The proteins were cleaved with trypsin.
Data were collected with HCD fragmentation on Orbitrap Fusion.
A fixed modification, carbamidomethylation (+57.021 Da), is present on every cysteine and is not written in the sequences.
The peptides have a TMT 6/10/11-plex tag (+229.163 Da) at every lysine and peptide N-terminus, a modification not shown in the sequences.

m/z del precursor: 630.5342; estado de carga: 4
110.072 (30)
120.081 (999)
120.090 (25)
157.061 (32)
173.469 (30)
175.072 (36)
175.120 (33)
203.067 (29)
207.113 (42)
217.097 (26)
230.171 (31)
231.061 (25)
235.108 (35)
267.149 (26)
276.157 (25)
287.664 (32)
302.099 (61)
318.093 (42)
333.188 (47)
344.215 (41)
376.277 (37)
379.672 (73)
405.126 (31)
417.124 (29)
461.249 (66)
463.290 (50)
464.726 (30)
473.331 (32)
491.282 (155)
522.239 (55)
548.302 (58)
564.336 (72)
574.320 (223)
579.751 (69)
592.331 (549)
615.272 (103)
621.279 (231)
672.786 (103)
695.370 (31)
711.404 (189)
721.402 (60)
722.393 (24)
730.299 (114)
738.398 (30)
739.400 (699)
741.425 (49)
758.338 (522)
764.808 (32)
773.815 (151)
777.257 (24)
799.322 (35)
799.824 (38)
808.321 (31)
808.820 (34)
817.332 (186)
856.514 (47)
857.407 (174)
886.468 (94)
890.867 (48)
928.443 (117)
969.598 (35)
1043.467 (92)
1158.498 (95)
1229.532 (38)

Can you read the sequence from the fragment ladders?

The precursor sits at m/z 630.5342 with charge 4+, so the neutral mass is 2518.108 Da.

Reading from the C-terminal end, the y series starts at water plus a proton (19.018):
y1 175.120: +156.102 = R
y3 333.188: +158.068 = a mass that would fit A + S, or G + T
y4 461.249: +128.061 = Q
y5 621.279: +160.030 = C(+57.02)
y6 758.338: +137.059 = H
y7 857.407: +99.069 = V
y8 928.443: +71.036 = A
y9 1043.467: +115.024 = D
y10 1158.498: +115.031 = D
y11 1229.532: +71.034 = A
Mass difference, last y ion to MH+: 1289.58 = an unresolved gap

The b series goes from the N-terminus, and its starting value is a proton (1.007):
b ion 344.215: +343.208 = a mass that would fit N, or G + G, after taking off the terminal +229.16
b ion 491.282: +147.067 = F
b ion 592.331: +101.049 = T
b ion 739.400: +147.069 = F
b ion 886.468: +147.068 = F

Between the cleavages of b 886.468 and y 1229.532, by the precursor mass: 404.12 = an unresolved gap

Result: [gap 343.208]FTFF[gap 404.12]ADDAVHCQ[gap 158.068]R, incomplete where a mass is shown.

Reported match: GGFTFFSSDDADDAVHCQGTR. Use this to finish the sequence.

(+229.16)-GG weighs 343.206, for the gap of 343.208.
SSDD weighs 404.118, for the gap of 404.12.
GT weighs 158.069, for the gap of 158.068.
The peptide's calculated mass is 2518.102 Da.

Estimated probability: 0.99
Assigned peaks: {"immonium F": 120.081, "b5": 739.400, "b4": 592.331, "y6": 758.338, "y5": 621.279, "b4-H2O": 574.320, "a5": 711.404, "y15 2+": 817.332, "y7": 857.407, "b3": 491.282, "y14 2+": 773.815, "y8": 928.443, "y13 2+": 730.299, "y12 2+": 672.786, "y11 2+": 615.272, "y10": 1158.498, "b6": 886.468, "y9": 1043.467, "y6 2+": 379.672, "a4": 564.336, "y10 2+": 579.751, "y4": 461.249, "internal DDA": 302.099, "y9 2+": 522.239, "a3": 463.290, "y16 2+": 890.867, "y3": 333.188, "internal FS-CO": 207.113, "internal SDD": 318.093, "b2": 344.215, "y11": 1229.532, "internal SS": 175.072, "internal FS": 235.108, "y15-NH3 2+": 808.820, "y1": 175.120, "y14-H2O 2+": 764.808, "internal SS-H2O": 157.061, "tag ion": 230.171, "y15-H2O 2+": 808.321, "internal SSDD": 405.126, "y8 2+": 464.726, "immonium H": 110.072, "internal DDAD": 417.124, "internal SD": 203.067, "internal FS-H2O": 217.097, "internal DD": 231.061}